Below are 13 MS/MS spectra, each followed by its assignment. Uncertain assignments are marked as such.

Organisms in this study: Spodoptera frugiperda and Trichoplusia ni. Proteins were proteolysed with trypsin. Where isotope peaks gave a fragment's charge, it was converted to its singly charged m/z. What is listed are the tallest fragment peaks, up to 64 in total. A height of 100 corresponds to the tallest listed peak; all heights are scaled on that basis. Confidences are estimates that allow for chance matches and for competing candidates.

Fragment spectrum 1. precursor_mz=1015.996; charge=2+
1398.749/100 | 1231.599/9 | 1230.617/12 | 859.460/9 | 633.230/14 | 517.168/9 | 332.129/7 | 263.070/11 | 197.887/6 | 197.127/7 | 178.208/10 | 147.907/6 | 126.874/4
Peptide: DM[+15.9949]QGNAPSVQQLEQTLQK
Est. probability: 60%
Lower-ranked matches: anything else, probability 40%
Interpreted peaks:
1398.749/100 "y12" | 1231.599/9 "unknown" | 1230.617/12 "unknown" | 859.460/9 "unknown" | 633.230/14 "b6" | 517.168/9 "unknown" | 332.129/7 "unknown" | 263.070/11 "b2" | 197.887/6 "unknown" | 197.127/7 "unknown" | 178.208/10 "unknown" | 147.907/6 "unknown" | 126.874/4 "unknown"

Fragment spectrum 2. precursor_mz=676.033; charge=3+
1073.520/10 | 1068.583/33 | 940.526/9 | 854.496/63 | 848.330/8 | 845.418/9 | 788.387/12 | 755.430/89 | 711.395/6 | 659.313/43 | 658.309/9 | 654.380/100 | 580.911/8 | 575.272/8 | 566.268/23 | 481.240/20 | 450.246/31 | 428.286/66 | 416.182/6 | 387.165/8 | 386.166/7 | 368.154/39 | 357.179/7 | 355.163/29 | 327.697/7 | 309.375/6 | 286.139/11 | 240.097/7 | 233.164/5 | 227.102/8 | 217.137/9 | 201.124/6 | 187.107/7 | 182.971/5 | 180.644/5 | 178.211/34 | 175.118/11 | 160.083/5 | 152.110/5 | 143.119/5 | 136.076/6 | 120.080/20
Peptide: EQQIFAAGLDVVTPEPIAK
Est. probability: 99%
Modified residues: none
Protein match: Glyoxylate reductase/hydroxypyruvate reductase (LOC113497316, A0A7E5VWY3)
Interpreted peaks:
1073.520/10 "b10" | 1068.583/33 "y10" | 940.526/9 "y18-17^2" | 854.496/63 "y8" | 848.330/8 "unknown" | 845.418/9 "b8" | 788.387/12 "b7" | 755.430/89 "y7" | 711.395/6 "unknown" | 659.313/43 "unknown" | 658.309/9 "unknown" | 654.380/100 "y6" | 580.911/8 "unknown" | 575.272/8 "unknown" | 566.268/23 "unknown" | 481.240/20 "b4-18" | 450.246/31 "unknown" | 428.286/66 "y4" | 416.182/6 "unknown" | 387.165/8 "unknown" | 386.166/7 "b3" | 368.154/39 "b3-18" | 357.179/7 "internal AGLD" | 355.163/29 "unknown" | 327.697/7 "y6^2" | 309.375/6 "unknown" | 286.139/11 "internal GLD" | 240.097/7 "b2-18" | 233.164/5 "unknown" | 227.102/8 "internal PE" | 217.137/9 "unknown" | 201.124/6 "y2-17" | 187.107/7 "unknown" | 182.971/5 "unknown" | 180.644/5 "unknown" | 178.211/34 "unknown" | 175.118/11 "unknown" | 160.083/5 "unknown" | 152.110/5 "unknown" | 143.119/5 "unknown" | 136.076/6 "unknown" | 120.080/20 "Imm-F"

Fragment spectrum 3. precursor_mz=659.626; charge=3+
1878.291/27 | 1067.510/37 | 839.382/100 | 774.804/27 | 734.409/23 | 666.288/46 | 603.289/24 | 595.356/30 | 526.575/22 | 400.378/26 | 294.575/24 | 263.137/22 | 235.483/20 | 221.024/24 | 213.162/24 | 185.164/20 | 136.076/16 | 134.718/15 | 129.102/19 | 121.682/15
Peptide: KFM[+15.9949]QDPM[+15.9949]EVYVDDEAK
Est. probability: 60%
Lower-ranked matches: anything else, probability 40%
Interpreted peaks:
1878.291/27 "unknown" | 1067.510/37 "y9" | 839.382/100 "y7" | 774.804/27 "unknown" | 734.409/23 "unknown" | 666.288/46 "b5" | 603.289/24 "unknown" | 595.356/30 "unknown" | 526.575/22 "unknown" | 400.378/26 "unknown" | 294.575/24 "unknown" | 263.137/22 "unknown" | 235.483/20 "unknown" | 221.024/24 "unknown" | 213.162/24 "unknown" | 185.164/20 "unknown" | 136.076/16 "Imm-Y" | 134.718/15 "unknown" | 129.102/19 "y1-18" | 121.682/15 "unknown"

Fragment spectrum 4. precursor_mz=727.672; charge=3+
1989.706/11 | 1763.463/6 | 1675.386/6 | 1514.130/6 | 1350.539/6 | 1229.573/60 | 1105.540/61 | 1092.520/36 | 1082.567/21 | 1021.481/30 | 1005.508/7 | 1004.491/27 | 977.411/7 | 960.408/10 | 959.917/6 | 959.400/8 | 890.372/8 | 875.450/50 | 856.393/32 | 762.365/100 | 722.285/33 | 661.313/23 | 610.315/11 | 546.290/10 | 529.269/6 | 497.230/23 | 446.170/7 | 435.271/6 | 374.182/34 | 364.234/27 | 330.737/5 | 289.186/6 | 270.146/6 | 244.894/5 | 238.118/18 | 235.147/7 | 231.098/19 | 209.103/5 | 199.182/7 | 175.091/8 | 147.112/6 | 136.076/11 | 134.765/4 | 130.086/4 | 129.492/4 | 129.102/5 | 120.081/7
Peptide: MAQDFEPASVTEITDQEAAK
Est. probability: 99%
Modified residues: none
Protein match: Nuclear migration protein nudC (LOC113494922, A0A7E5VLS0)
Interpreted peaks:
1989.706/11 "unknown" | 1763.463/6 "unknown" | 1675.386/6 "unknown" | 1514.130/6 "unknown" | 1350.539/6 "unknown" | 1229.573/60 "unknown" | 1105.540/61 "y10" | 1092.520/36 "unknown" | 1082.567/21 "unknown" | 1021.481/30 "unknown" | 1005.508/7 "unknown" | 1004.491/27 "y9" | 977.411/7 "b9" | 960.408/10 "b9-18 13C" | 959.917/6 "unknown" | 959.400/8 "b9-18" | 890.372/8 "b8" | 875.450/50 "y8" | 856.393/32 "unknown" | 762.365/100 "y7" | 722.285/33 "b6" | 661.313/23 "y6" | 610.315/11 "unknown" | 546.290/10 "y5" | 529.269/6 "y5-17" | 497.230/23 "unknown" | 446.170/7 "b4" | 435.271/6 "unknown" | 374.182/34 "unknown" | 364.234/27 "unknown" | 330.737/5 "unknown" | 289.186/6 "y3" | 270.146/6 "unknown" | 244.894/5 "unknown" | 238.118/18 "unknown" | 235.147/7 "unknown" | 231.098/19 "internal TE" | 209.103/5 "unknown" | 199.182/7 "unknown" | 175.091/8 "a2" | 147.112/6 "y1" | 136.076/11 "unknown" | 134.765/4 "unknown" | 130.086/4 "y1-17" | 129.492/4 "unknown" | 129.102/5 "y1-18" | 120.081/7 "Imm-F"

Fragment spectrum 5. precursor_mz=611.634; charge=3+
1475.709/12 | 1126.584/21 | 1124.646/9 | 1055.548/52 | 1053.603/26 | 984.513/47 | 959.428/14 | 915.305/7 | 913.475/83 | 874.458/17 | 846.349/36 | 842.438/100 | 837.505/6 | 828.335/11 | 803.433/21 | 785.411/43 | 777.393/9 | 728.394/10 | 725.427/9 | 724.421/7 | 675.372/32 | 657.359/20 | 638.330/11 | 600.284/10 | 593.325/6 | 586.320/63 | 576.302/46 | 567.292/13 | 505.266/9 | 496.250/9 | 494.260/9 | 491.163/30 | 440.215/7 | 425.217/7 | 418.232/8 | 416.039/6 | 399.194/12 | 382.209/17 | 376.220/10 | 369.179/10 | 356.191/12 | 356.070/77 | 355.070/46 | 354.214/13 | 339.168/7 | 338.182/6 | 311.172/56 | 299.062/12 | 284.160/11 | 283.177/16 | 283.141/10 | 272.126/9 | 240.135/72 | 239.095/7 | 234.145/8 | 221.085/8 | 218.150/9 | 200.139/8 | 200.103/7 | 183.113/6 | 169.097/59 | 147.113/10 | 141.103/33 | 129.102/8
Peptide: QVQPM[+15.9949]MDLAQVAEAASK
Est. probability: 85%
Lower-ranked matches: QVQPMM[+15.9949]DLAQVAEAASK, probability 15%
Modified residues: oxidation on M5
Protein match: Eukaryotic translation initiation factor 3 subunit F (LOC113506587, A0A7E5WWK3)
Interpreted peaks (best match):
1475.709/12 "unknown" | 1126.584/21 "unknown" | 1124.646/9 "unknown" | 1055.548/52 "unknown" | 1053.603/26 "unknown" | 984.513/47 "unknown" | 959.428/14 "b8" | 915.305/7 "unknown" | 913.475/83 "unknown" | 874.458/17 "y9" | 846.349/36 "b7" | 842.438/100 "unknown" | 837.505/6 "unknown" | 828.335/11 "b7-18" | 803.433/21 "y8" | 785.411/43 "y8-18" | 777.393/9 "unknown" | 728.394/10 "unknown" | 725.427/9 "unknown" | 724.421/7 "unknown" | 675.372/32 "y7" | 657.359/20 "y7-18" | 638.330/11 "unknown" | 600.284/10 "b5" | 593.325/6 "unknown" | 586.320/63 "unknown" | 576.302/46 "y6" | 567.292/13 "unknown" | 505.266/9 "y5" | 496.250/9 "unknown" | 494.260/9 "unknown" | 491.163/30 "internal PM[+15.9949]MD" | 440.215/7 "unknown" | 425.217/7 "unknown" | 418.232/8 "unknown" | 416.039/6 "unknown" | 399.194/12 "unknown" | 382.209/17 "unknown" | 376.220/10 "y4" | 369.179/10 "unknown" | 356.191/12 "b3" | 356.070/77 "unknown" | 355.070/46 "unknown" | 354.214/13 "unknown" | 339.168/7 "b3-17" | 338.182/6 "y7^2" | 311.172/56 "unknown" | 299.062/12 "unknown" | 284.160/11 "unknown" | 283.177/16 "unknown" | 283.141/10 "unknown" | 272.126/9 "internal AEA" | 240.135/72 "unknown" | 239.095/7 "unknown" | 234.145/8 "y2" | 221.085/8 "unknown" | 218.150/9 "unknown" | 200.139/8 "a2" | 200.103/7 "unknown" | 183.113/6 "unknown" | 169.097/59 "unknown" | 147.113/10 "y1" | 141.103/33 "unknown" | 129.102/8 "y1-18"

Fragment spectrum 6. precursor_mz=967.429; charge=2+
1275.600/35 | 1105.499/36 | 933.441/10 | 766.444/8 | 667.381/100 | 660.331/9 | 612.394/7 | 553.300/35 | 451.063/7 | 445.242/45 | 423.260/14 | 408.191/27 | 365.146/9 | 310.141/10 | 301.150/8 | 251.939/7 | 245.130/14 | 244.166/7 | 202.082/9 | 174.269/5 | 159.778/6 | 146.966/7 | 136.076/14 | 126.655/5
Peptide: YSNMYGIGDC[+57.0215]INTPNSK
Est. probability: 90%
Modified residues: carbamidomethylation on C10
Protein match: Sulfide:quinone oxidoreductase, mitochondrial (LOC113494746, A0A7E5VLC4)
Interpreted peaks:
1275.600/35 "y12" | 1105.499/36 "y10" | 933.441/10 "y8" | 766.444/8 "unknown" | 667.381/100 "unknown" | 660.331/9 "y6" | 612.394/7 "unknown" | 553.300/35 "unknown" | 451.063/7 "unknown" | 445.242/45 "y4" | 423.260/14 "unknown" | 408.191/27 "unknown" | 365.146/9 "b3" | 310.141/10 "unknown" | 301.150/8 "unknown" | 251.939/7 "unknown" | 245.130/14 "unknown" | 244.166/7 "unknown" | 202.082/9 "unknown" | 174.269/5 "unknown" | 159.778/6 "unknown" | 146.966/7 "unknown" | 136.076/14 "Imm-Y" | 126.655/5 "unknown"

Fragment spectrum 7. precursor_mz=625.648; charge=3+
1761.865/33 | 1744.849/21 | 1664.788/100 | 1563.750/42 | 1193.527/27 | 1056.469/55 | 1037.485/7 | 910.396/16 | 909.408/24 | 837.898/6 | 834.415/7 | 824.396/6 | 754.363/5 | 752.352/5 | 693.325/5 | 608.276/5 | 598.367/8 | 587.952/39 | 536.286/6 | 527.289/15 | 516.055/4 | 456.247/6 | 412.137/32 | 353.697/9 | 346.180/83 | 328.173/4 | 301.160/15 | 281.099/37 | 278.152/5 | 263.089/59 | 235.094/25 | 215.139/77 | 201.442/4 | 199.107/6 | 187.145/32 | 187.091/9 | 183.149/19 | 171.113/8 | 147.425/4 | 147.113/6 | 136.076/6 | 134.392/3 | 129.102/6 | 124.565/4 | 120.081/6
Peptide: LPTGTVLHFSEGTEQMK
Est. probability: 99%
Modified residues: none
Protein match: La protein homolog (LOC113506909, A0A7E5WXI8)
Interpreted peaks:
1761.865/33 "y16" | 1744.849/21 "y16-17" | 1664.788/100 "y15" | 1563.750/42 "y14" | 1193.527/27 "y10" | 1056.469/55 "y9" | 1037.485/7 "unknown" | 910.396/16 "unknown" | 909.408/24 "y8" | 837.898/6 "unknown" | 834.415/7 "unknown" | 824.396/6 "y15-17^2" | 754.363/5 "unknown" | 752.352/5 "unknown" | 693.325/5 "y6" | 608.276/5 "unknown" | 598.367/8 "unknown" | 587.952/39 "y16^3" | 536.286/6 "unknown" | 527.289/15 "b10^2" | 516.055/4 "unknown" | 456.247/6 "internal PTGTV" | 412.137/32 "unknown" | 353.697/9 "unknown" | 346.180/83 "unknown" | 328.173/4 "unknown" | 301.160/15 "unknown" | 281.099/37 "unknown" | 278.152/5 "y2" | 263.089/59 "unknown" | 235.094/25 "unknown" | 215.139/77 "unknown" | 201.442/4 "unknown" | 199.107/6 "internal PT" | 187.145/32 "unknown" | 187.091/9 "unknown" | 183.149/19 "a2" | 171.113/8 "internal PT-28" | 147.425/4 "unknown" | 147.113/6 "y1" | 136.076/6 "unknown" | 134.392/3 "unknown" | 129.102/6 "y1-18" | 124.565/4 "unknown" | 120.081/6 "Imm-F"

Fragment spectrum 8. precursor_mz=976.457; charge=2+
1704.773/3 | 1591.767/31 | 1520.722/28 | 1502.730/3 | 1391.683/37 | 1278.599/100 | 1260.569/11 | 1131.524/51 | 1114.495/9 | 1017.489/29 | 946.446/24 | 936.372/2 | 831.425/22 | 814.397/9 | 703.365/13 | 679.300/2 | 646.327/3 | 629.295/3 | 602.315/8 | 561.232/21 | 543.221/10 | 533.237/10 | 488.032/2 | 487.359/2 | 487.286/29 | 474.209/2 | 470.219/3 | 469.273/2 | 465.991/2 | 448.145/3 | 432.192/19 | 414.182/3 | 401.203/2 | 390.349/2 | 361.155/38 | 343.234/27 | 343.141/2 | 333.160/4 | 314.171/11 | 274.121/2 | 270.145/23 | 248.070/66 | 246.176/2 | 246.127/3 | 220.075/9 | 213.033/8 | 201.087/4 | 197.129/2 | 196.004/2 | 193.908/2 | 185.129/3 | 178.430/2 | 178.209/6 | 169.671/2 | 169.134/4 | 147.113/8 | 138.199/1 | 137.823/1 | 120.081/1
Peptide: SC[+57.0215]IAEIFNADQTDGSPVK
Est. probability: 99%
Modified residues: carbamidomethylation on C2
Interpreted peaks:
1704.773/3 "unknown" | 1591.767/31 "y15" | 1520.722/28 "y14" | 1502.730/3 "y14-18" | 1391.683/37 "y13" | 1278.599/100 "y12" | 1260.569/11 "unknown" | 1131.524/51 "y11" | 1114.495/9 "y11-17" | 1017.489/29 "y10" | 946.446/24 "y9" | 936.372/2 "unknown" | 831.425/22 "y8" | 814.397/9 "y8-17" | 703.365/13 "y7" | 679.300/2 "unknown" | 646.327/3 "unknown" | 629.295/3 "unknown" | 602.315/8 "y6" | 561.232/21 "b5" | 543.221/10 "b5-18" | 533.237/10 "a5" | 488.032/2 "unknown" | 487.359/2 "unknown" | 487.286/29 "y5" | 474.209/2 "unknown" | 470.219/3 "unknown" | 469.273/2 "y5-18" | 465.991/2 "unknown" | 448.145/3 "unknown" | 432.192/19 "b4" | 414.182/3 "b4-18" | 401.203/2 "unknown" | 390.349/2 "unknown" | 361.155/38 "b3" | 343.234/27 "y3" | 343.141/2 "b3-18" | 333.160/4 "a3" | 314.171/11 "internal IAE" | 274.121/2 "internal C[+57.0215]I" | 270.145/23 "unknown" | 248.070/66 "b2" | 246.176/2 "unknown" | 246.127/3 "internal C[+57.0215]I-28" | 220.075/9 "a2" | 213.033/8 "unknown" | 201.087/4 "internal AE" | 197.129/2 "internal PV" | 196.004/2 "unknown" | 193.908/2 "unknown" | 185.129/3 "internal IA" | 178.430/2 "unknown" | 178.209/6 "unknown" | 169.671/2 "unknown" | 169.134/4 "internal PV-28" | 147.113/8 "y1" | 138.199/1 "unknown" | 137.823/1 "unknown" | 120.081/1 "Imm-F"

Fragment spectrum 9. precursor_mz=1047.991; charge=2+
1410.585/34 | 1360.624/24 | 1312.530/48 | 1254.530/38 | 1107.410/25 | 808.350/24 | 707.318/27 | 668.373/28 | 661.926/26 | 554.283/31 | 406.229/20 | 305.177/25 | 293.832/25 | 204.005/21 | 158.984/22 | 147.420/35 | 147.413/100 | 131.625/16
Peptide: ELTLDLVGMEASEADDTGTK
Est. probability: 90%
Modified residues: none
Protein match: Zinc finger CCCH domain-containing protein 15 (LOC113498043, A0A7E5VZH7)
Interpreted peaks:
1410.585/34 "y14" | 1360.624/24 "unknown" | 1312.530/48 "unknown" | 1254.530/38 "y12" | 1107.410/25 "unknown" | 808.350/24 "unknown" | 707.318/27 "y7" | 668.373/28 "unknown" | 661.926/26 "unknown" | 554.283/31 "b5-18" | 406.229/20 "y4" | 305.177/25 "y3" | 293.832/25 "unknown" | 204.005/21 "unknown" | 158.984/22 "unknown" | 147.420/35 "unknown" | 147.413/100 "unknown" | 131.625/16 "unknown"

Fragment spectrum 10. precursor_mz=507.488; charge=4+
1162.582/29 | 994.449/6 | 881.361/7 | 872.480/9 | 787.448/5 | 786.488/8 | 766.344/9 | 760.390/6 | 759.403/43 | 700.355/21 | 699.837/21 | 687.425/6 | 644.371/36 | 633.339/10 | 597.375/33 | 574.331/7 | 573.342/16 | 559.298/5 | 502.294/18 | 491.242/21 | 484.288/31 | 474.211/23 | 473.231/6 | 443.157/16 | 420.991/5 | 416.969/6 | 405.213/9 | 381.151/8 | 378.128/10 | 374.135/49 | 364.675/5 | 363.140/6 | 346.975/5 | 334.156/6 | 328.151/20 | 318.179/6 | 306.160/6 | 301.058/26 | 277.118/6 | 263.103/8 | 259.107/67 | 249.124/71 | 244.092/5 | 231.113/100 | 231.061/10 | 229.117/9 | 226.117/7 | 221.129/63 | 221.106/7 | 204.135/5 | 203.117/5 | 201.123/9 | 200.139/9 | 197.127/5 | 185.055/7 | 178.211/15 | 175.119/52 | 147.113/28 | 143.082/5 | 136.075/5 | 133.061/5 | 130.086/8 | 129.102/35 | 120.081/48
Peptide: TFDQHPLGHLDEMTSGNK
Est. probability: 90%
Modified residues: none
Protein match: CCAAT/enhancer-binding protein zeta (LOC113505118, A0A7E5WRN4)
Interpreted peaks:
1162.582/29 "unknown" | 994.449/6 "y9" | 881.361/7 "y8" | 872.480/9 "unknown" | 787.448/5 "unknown" | 786.488/8 "unknown" | 766.344/9 "y7" | 760.390/6 "unknown" | 759.403/43 "unknown" | 700.355/21 "unknown" | 699.837/21 "y13^2" | 687.425/6 "unknown" | 644.371/36 "unknown" | 633.339/10 "internal PLGHLD" | 597.375/33 "unknown" | 574.331/7 "unknown" | 573.342/16 "unknown" | 559.298/5 "unknown" | 502.294/18 "unknown" | 491.242/21 "unknown" | 484.288/31 "unknown" | 474.211/23 "unknown" | 473.231/6 "unknown" | 443.157/16 "unknown" | 420.991/5 "unknown" | 416.969/6 "unknown" | 405.213/9 "y4" | 381.151/8 "internal DQH" | 378.128/10 "unknown" | 374.135/49 "unknown" | 364.675/5 "unknown" | 363.140/6 "unknown" | 346.975/5 "unknown" | 334.156/6 "unknown" | 328.151/20 "unknown" | 318.179/6 "y3" | 306.160/6 "unknown" | 301.058/26 "unknown" | 277.118/6 "unknown" | 263.103/8 "unknown" | 259.107/67 "unknown" | 249.124/71 "b2" | 244.092/5 "unknown" | 231.113/100 "b2-18" | 231.061/10 "unknown" | 229.117/9 "unknown" | 226.117/7 "unknown" | 221.129/63 "a2" | 221.106/7 "unknown" | 204.135/5 "unknown" | 203.117/5 "unknown" | 201.123/9 "unknown" | 200.139/9 "unknown" | 197.127/5 "unknown" | 185.055/7 "unknown" | 178.211/15 "unknown" | 175.119/52 "unknown" | 147.113/28 "y1" | 143.082/5 "unknown" | 136.075/5 "unknown" | 133.061/5 "unknown" | 130.086/8 "y1-17" | 129.102/35 "y1-18" | 120.081/48 "Imm-F"

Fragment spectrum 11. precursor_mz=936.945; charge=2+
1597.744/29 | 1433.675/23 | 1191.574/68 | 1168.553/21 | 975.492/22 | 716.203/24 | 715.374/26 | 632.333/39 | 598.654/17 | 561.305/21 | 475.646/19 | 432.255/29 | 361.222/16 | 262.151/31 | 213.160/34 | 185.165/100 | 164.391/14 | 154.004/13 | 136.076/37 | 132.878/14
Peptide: VIYGGGASEM[+15.9949]LM[+15.9949]AEAVSR
Est. probability: 90%
Modified residues: oxidation on M10 and oxidation on M12
Protein match: T-complex protein 1 subunit beta (LOC113508363, A0A7E5X1U5)
Interpreted peaks:
1597.744/29 "unknown" | 1433.675/23 "y15-64" | 1191.574/68 "y11-64" | 1168.553/21 "y10" | 975.492/22 "y9-64" | 716.203/24 "unknown" | 715.374/26 "y7-64" | 632.333/39 "y6" | 598.654/17 "unknown" | 561.305/21 "y5" | 475.646/19 "unknown" | 432.255/29 "y4" | 361.222/16 "y3" | 262.151/31 "y2" | 213.160/34 "b2" | 185.165/100 "a2" | 164.391/14 "unknown" | 154.004/13 "unknown" | 136.076/37 "Imm-Y" | 132.878/14 "unknown"

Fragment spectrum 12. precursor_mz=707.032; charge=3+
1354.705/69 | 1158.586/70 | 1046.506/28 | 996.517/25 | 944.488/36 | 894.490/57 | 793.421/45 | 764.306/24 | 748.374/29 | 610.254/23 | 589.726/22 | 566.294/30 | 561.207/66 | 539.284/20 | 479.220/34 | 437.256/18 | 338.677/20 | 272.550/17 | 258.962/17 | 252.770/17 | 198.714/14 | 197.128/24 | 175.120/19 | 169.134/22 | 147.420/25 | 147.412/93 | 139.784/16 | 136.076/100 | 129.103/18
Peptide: QLESVHAPVYTTNLEYVR
Est. probability: 90%
Modified residues: none
Protein match: Sulfhydryl oxidase (LOC113493962, A0A7E5VHU5)
Interpreted peaks:
1354.705/69 "y11" | 1158.586/70 "y9" | 1046.506/28 "unknown" | 996.517/25 "unknown" | 944.488/36 "b9-17" | 894.490/57 "unknown" | 793.421/45 "y6" | 764.306/24 "unknown" | 748.374/29 "b7-17" | 610.254/23 "unknown" | 589.726/22 "unknown" | 566.294/30 "y4" | 561.207/66 "unknown" | 539.284/20 "b5-18" | 479.220/34 "unknown" | 437.256/18 "y3" | 338.677/20 "b6-18^2" | 272.550/17 "unknown" | 258.962/17 "unknown" | 252.770/17 "unknown" | 198.714/14 "unknown" | 197.128/24 "internal PV" | 175.120/19 "y1" | 169.134/22 "internal PV-28" | 147.420/25 "unknown" | 147.412/93 "unknown" | 139.784/16 "unknown" | 136.076/100 "Imm-Y" | 129.103/18 "unknown"

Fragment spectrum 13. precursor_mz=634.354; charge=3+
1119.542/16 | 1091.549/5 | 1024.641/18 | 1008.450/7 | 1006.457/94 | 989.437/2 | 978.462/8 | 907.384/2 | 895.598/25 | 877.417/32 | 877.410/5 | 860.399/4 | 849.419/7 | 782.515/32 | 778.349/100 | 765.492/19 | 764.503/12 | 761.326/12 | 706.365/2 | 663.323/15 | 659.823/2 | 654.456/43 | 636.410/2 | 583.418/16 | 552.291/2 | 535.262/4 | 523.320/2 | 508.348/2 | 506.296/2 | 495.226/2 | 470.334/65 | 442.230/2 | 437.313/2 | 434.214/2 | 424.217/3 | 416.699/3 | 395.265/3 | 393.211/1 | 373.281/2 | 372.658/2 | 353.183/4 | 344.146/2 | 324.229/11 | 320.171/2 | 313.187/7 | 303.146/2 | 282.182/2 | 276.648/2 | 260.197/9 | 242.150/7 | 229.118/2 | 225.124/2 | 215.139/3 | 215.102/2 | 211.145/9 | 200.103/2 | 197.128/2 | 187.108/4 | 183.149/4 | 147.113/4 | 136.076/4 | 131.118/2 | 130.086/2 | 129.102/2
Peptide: YRNTQDVELQALPLLK
Est. probability: 99%
Modified residues: none
Interpreted peaks:
1119.542/16 "b9" | 1091.549/5 "a9" | 1024.641/18 "y9" | 1008.450/7 "unknown" | 1006.457/94 "b8" | 989.437/2 "b8-17" | 978.462/8 "a8" | 907.384/2 "unknown" | 895.598/25 "y8" | 877.417/32 "b7" | 877.410/5 "unknown" | 860.399/4 "unknown" | 849.419/7 "a7" | 782.515/32 "y7" | 778.349/100 "b6" | 765.492/19 "y7-17" | 764.503/12 "unknown" | 761.326/12 "b6-17" | 706.365/2 "unknown" | 663.323/15 "b5" | 659.823/2 "b11^2" | 654.456/43 "y6" | 636.410/2 "unknown" | 583.418/16 "y5" | 552.291/2 "unknown" | 535.262/4 "b4" | 523.320/2 "unknown" | 508.348/2 "unknown" | 506.296/2 "unknown" | 495.226/2 "unknown" | 470.334/65 "y4" | 442.230/2 "internal ELQA" | 437.313/2 "internal LPLL" | 434.214/2 "b3" | 424.217/3 "unknown" | 416.699/3 "unknown" | 395.265/3 "internal ALPL" | 393.211/1 "unknown" | 373.281/2 "y3" | 372.658/2 "unknown" | 353.183/4 "unknown" | 344.146/2 "internal DVE" | 324.229/11 "internal LPL" | 320.171/2 "b2" | 313.187/7 "internal LQA" | 303.146/2 "b2-17" | 282.182/2 "internal ALP" | 276.648/2 "unknown" | 260.197/9 "y2" | 242.150/7 "internal LQ" | 229.118/2 "internal VE" | 225.124/2 "unknown" | 215.139/3 "unknown" | 215.102/2 "internal DV" | 211.145/9 "internal LP" | 200.103/2 "internal QA" | 197.128/2 "unknown" | 187.108/4 "internal DV-28" | 183.149/4 "internal LP-28" | 147.113/4 "y1" | 136.076/4 "Imm-Y" | 131.118/2 "unknown" | 130.086/2 "y1-17" | 129.102/2 "y1-18"